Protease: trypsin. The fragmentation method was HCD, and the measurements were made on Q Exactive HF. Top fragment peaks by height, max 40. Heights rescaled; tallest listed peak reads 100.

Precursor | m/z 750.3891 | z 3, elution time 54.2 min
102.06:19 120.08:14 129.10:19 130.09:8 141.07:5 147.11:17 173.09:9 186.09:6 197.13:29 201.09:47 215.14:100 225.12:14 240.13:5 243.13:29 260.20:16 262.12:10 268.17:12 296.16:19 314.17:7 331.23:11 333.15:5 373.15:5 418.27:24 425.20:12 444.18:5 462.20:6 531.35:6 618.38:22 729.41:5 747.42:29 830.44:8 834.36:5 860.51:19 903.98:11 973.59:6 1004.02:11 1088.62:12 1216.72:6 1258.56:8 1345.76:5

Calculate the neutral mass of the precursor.
In daltons, 2248.145, from (m/z − 1.00728) × 3.

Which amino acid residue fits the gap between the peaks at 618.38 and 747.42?
The interval measures 129.04 and matches glutamate (E), residue mass 129.04.

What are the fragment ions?
ion	m/z
y1	147.11
y2	260.20
y3	331.23
y4	418.27
y5	531.35
y6	618.38
y7	747.42
y8	860.51
y9	973.59
y10	1088.62
y11	1216.72
y12	1345.76
y15(2+)	830.44
y16(2+)	903.98
y18(2+)	1004.02
b2	243.13
b3	314.17
y1-H2O	129.10
y1-NH3	130.09
y7-H2O	729.41
b2-H2O	225.12
b3-H2O	296.16
b4-H2O	425.20
b11-H2O	1258.56
a1	102.06
a2	215.14
int AE-CO	173.09
int NA	186.09
int AE	201.09
int FN	262.12
int FNA	333.15
int AEFN	462.20
immonium F	120.08

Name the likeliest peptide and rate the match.
1) ELAEFNAEEKDLLESISALK (99%)

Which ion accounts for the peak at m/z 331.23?
mz=331.23; ion=y3; description=the last 3 residues (ALK), charge 1+

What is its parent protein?
Uncharacterized protein (PCOR1329_LOCUS69053, A0ABN9WSE5, Prorocentrum cordatum), residues 373 to 392.

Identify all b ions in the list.
b2 and b3.